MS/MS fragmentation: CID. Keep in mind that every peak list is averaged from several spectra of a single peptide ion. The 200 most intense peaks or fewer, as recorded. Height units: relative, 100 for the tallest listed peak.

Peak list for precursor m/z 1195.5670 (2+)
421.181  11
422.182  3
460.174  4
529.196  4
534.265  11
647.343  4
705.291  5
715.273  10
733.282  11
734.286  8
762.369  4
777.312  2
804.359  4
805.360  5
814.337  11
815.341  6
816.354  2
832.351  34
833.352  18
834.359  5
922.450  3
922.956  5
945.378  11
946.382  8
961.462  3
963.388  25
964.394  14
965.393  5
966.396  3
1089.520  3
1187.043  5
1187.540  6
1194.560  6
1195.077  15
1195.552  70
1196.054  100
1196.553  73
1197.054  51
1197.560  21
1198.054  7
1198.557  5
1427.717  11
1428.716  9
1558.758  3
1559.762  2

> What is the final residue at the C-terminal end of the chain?
Lysine (K)

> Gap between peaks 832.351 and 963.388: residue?
Spacing 131.037 -> methionine (M), residue mass 131.040.

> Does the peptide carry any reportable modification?
Yes, modified as follows: carbamidomethylation on C18.

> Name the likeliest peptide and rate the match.
GTWDSWVMPLQQQADIIC(+57.02)NK
Conf.: 99%
Runners-up: nothing close

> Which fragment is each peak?
1196.05 precursor^2+ isotope, 1196.55 precursor^2+ 2nd isotope, 1195.55 precursor^2+, 1197.05 precursor^2+ 3rd isotope, 832.35 b7, 963.39 b8, 833.35 b7 isotope, 964.39 b8 isotope, 945.38 b8-H2O, 534.27 y4, 814.34 b7-H2O, 733.28 b6, 421.18 y3, 1427.72 y12, 715.27 b6-H2O, 1428.72 y12 isotope, 734.29 b6 isotope, 946.38 b8-H2O isotope, 815.34 b7-H2O isotope, 1187.54 precursor-NH3^2+ isotope, 705.29 a6, 965.39 b8 2nd isotope, 834.36 b7 2nd isotope, 1187.04 precursor-NH3^2+, 922.96 y15^2+ isotope, 647.34 y5, 804.36 a7, 529.20 b5-H2O, 460.17 b4, 762.37 y6, 1089.52 y9, 422.18 y3 isotope, 961.46 y8, 1558.76 y13, 922.45 y15^2+, 966.40 b8 3rd isotope, 816.35 b7-H2O 2nd isotope, 1559.76 y13 isotope

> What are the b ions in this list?
b4, b6, b7 and b8.